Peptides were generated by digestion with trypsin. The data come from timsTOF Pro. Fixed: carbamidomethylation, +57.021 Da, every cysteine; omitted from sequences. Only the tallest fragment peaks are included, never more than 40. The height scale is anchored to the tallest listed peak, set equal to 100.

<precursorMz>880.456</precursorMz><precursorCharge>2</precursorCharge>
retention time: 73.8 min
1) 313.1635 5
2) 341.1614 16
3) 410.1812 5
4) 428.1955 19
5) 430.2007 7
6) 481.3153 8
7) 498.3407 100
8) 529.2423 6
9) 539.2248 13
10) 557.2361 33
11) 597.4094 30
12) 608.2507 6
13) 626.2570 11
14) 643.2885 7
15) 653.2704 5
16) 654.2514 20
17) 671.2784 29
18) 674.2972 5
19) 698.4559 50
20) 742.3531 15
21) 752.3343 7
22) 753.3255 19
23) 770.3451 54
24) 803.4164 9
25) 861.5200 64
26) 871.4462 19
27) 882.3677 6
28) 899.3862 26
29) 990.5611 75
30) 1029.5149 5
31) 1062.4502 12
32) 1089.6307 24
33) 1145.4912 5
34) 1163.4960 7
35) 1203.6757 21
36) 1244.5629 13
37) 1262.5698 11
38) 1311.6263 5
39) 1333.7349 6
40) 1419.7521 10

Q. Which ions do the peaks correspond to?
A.
498.3407 y4
597.4094 y5
698.4559 y6
861.5200 y7
990.5611 y8
1089.6307 y9
1203.6757 y10
1419.7521 y12
803.4164 y13++
341.1614 b3
428.1955 b4
557.2361 b5
671.2784 b6
770.3451 b7
899.3862 b8
1062.4502 b9
1163.4960 b10
1262.5698 b11
481.3153 y4-NH3
410.1812 b4-H2O
539.2248 b5-H2O
653.2704 b6-H2O
654.2514 b6-NH3
752.3343 b7-H2O
753.3255 b7-NH3
882.3677 b8-NH3
1145.4912 b10-H2O
1244.5629 b11-H2O
313.1635 a3
529.2423 a5
643.2885 a6
742.3531 a7
871.4462 p-H2O++

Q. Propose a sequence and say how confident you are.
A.
1. PGWSENVEYTVPLIR (0.99)

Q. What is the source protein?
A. NIPSNAP domain-containing protein (EDS130_LOCUS23681, A0A814U883, Adineta ricciae), residues 238 to 252 (not unique: other genes encoding it, 8).

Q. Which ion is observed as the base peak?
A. m/z 498.3407 is y4: the last 4 residues (PLIR), charge 1+.